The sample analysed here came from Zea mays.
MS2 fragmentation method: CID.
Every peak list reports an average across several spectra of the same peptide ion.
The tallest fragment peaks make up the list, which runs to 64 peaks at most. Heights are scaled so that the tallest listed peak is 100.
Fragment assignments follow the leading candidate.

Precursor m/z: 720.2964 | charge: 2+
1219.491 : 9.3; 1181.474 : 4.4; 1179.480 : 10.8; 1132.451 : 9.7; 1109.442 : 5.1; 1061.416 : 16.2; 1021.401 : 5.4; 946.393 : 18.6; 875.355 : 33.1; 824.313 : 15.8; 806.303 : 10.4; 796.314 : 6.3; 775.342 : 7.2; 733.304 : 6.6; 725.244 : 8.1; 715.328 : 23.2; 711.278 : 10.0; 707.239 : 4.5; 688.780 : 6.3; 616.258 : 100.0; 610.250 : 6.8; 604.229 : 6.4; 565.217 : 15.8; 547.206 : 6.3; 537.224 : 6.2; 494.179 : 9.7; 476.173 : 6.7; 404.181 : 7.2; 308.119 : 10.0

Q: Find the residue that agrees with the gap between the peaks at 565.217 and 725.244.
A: gap=160.027; residue=cysteine (C) with carbamidomethylation; residue mass=160.031

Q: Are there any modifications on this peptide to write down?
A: Yes, specifically carbamidomethylation on C7.

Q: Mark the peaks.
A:
m/z 308.12: b3
m/z 404.18: y4
m/z 476.17: b5-H2O
m/z 494.18: b5
m/z 537.22: a6
m/z 547.21: b6-H2O
m/z 565.22: b6
m/z 610.25: y12++
m/z 616.26: y6
m/z 707.24: b7-H2O
m/z 711.28: parent-H2O++
m/z 715.33: y7
m/z 725.24: b7
m/z 796.31: a8
m/z 806.30: b8-H2O
m/z 824.31: b8
m/z 875.36: y8
m/z 946.39: y9
m/z 1061.42: y10
m/z 1132.45: y11
m/z 1219.49: y12

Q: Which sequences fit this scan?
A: GYSADAC(+57.02)VPDGDGR (99%)

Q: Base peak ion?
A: That peak, m/z 616.258, is y6: the last 6 residues (PDGDGR), charge 1+.

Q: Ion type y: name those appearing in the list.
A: y4, y6, y7, y8, y9, y10, y11 and y12.

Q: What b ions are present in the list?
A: b3, b5, b6, b7 and b8.

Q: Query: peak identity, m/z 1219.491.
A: The m/z 1219.491 peak is y12, meaning the last 12 residues (SADACVPDGDGR), charge 1+.